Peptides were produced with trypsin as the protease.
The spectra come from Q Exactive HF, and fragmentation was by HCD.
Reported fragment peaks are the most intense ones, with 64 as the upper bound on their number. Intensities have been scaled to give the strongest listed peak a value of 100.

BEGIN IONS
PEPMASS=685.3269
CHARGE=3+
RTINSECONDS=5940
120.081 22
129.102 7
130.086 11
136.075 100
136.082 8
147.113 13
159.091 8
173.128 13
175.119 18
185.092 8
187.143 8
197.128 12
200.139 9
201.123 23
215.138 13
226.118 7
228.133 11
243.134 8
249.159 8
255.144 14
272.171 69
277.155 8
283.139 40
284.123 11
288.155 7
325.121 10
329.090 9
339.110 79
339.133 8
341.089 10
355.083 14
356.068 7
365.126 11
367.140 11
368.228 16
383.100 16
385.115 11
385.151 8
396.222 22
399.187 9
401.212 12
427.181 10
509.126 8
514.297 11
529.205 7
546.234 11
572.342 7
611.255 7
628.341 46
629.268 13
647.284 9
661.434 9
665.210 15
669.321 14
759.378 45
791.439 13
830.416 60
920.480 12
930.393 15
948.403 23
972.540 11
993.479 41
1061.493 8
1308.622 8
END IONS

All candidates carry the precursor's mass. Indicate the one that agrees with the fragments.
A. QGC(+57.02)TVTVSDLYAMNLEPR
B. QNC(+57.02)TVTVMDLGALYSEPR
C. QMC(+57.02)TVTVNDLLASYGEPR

A, namely QGC(+57.02)TVTVSDLYAMNLEPR. Matched b and y ions: 13 for A, 3 for B and 3 for C.

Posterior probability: 99%
What each peak is: 175.119 (y(1)+) | 272.171 (y(2)+) | 401.212 (y(3)+) | 514.297 (y(4)+) | 628.341 (y(5)+) | 759.378 (y(6)+) | 830.416 (y(7)+) | 993.479 (y(8)+) | 1308.622 (y(11)+) | 546.234 (b(5)+) | 647.284 (b(6)+) | 948.403 (b(9)+) | 1061.493 (b(10)+) | 255.144 (y(2)-NH3+) | 329.090 (b(3)-NH3+) | 529.205 (b(5)-NH3+) | 629.268 (b(6)-H2O+) | 930.393 (b(9)-H2O+) | 173.128 (internal-TV-CO) | 200.139 (internal-NL-CO) | 201.123 (internal-TV) | 215.138 (internal-LE-CO) | 228.133 (internal-NL) | 243.134 (internal-LE) | 249.159 (internal-LY-CO) | 277.155 (internal-LY) | 288.155 (internal-TVS) | 136.075 (Y immonium)